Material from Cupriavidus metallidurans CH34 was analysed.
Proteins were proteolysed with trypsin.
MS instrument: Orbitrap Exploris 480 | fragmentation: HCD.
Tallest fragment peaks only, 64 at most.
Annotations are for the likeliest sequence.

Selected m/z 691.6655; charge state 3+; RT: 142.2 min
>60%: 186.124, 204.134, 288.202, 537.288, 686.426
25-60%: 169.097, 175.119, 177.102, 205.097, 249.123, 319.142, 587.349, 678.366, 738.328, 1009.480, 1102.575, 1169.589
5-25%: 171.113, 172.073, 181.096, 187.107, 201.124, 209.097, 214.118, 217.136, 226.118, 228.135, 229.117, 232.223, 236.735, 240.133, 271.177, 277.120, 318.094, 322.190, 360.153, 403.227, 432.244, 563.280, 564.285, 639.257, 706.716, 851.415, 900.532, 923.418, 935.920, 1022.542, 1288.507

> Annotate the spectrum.
y(1) +R 175.119, y(2) +L 288.202, y(3) +D 403.227, y(5) +AL 587.349, y(6) +V 686.426, y(8) +DV 900.532, y(10) +SD 1102.575, b(2) +FE 277.120, b(11) 1288.507, y(2)-NH3 271.177, a(2) 249.123, int(SDD) 318.094, int(PDF) 360.153

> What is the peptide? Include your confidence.
FESTPDFFSDDVVALDLR
Match confidence: 0.99
Other possibilities: none

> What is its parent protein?
Probable septum site-determining protein MinC (minC, Q1LSF5), residues 39 to 56.

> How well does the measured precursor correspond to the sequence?
Compared with the calculated m/z (691.6652), the error amounts to +0.4 ppm.

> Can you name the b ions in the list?
b2 and b11.

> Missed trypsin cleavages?
No, none.